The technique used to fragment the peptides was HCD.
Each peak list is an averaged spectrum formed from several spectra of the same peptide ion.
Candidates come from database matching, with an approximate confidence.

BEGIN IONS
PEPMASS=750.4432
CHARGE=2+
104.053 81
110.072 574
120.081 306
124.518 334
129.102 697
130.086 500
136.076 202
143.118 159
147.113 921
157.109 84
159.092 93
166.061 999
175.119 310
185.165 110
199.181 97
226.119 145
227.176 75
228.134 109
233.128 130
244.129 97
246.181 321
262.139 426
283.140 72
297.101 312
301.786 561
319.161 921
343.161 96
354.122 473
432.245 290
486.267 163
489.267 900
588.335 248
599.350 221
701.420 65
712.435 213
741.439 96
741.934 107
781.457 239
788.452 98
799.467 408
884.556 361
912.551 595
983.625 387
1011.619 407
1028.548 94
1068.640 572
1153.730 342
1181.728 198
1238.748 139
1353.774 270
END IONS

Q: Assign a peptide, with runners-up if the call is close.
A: RVTELLSLVGLGDK 99%

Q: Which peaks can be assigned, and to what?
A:
ion	m/z
y1	147.11
y2	262.14
y3	319.16
y4	432.25
y5	489.27
y6	588.34
y7	701.42
y8	788.45
b4	486.27
b5	599.35
b6	712.44
b7	799.47
b8	912.55
b9	1011.62
b10	1068.64
b11	1181.73
b12	1238.75
b13	1353.77
y1-H2O	129.10
y1-NH3	130.09
y2-H2O	244.13
b7-H2O	781.46
a8	884.56
a9	983.63
a11	1153.73
parent-H2O 2+	741.44
parent-NH3 2+	741.93
internal-LL-CO	199.18
internal-LL	227.18
internal-GLG	228.13
internal-GLGD	343.16

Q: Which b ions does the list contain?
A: b4, b5, b6, b7, b8, b9, b10, b11, b12 and b13.

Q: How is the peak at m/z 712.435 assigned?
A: m/z 712.435 represents b6, namely the first 6 residues (RVTELL), charge 1+.

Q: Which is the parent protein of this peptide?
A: Methionine import ATP-binding protein MetN (metN, P30750), residues 120 to 133.

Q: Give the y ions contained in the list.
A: y1, y2, y3, y4, y5, y6, y7 and y8.